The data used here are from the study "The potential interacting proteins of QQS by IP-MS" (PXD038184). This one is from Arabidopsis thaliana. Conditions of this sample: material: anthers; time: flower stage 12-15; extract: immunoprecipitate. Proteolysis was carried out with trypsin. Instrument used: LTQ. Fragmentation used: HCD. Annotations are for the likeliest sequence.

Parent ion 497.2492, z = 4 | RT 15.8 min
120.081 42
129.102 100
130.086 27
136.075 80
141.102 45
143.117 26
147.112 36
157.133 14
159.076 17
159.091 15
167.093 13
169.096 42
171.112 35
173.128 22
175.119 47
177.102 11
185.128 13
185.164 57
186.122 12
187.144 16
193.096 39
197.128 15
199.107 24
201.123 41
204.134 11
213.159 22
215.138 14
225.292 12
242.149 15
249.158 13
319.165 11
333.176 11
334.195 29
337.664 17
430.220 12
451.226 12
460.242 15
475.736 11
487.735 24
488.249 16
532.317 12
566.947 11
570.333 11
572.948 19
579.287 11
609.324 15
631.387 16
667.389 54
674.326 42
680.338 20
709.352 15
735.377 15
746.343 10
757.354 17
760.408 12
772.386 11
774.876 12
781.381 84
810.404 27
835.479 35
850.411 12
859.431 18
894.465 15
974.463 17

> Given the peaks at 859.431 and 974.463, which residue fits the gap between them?
The spacing comes out at 115.032. That corresponds to aspartate (D), residue mass 115.027.

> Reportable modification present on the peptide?
Negative.

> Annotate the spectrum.
y1 at 175.119 | a2 at 141.102 | y5 at 674.326 | b2 at 169.096 | y14++ at 810.404 | y8++ at 487.735 | y15+++ at 572.948 | y7 at 859.431 | y5++ at 337.664 | y8 at 974.463 | Imm-W at 159.091 | y12++ at 709.352 | a3 at 242.149 | y7++ at 430.220 | y13++ at 774.876 | y15-NH3++ at 850.411

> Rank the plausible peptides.
- APTPAMDSLKDGKPDTWR: 99%

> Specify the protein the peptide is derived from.
Probable 2,3-bisphosphoglycerate-independent phosphoglycerate mutase 2 (PGM2, Q9M9K1), residues 45 to 62; it is shared, with other genes numbering 1.

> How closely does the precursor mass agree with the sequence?
Referenced to the computed m/z of 497.2492, the error is 0.0 ppm.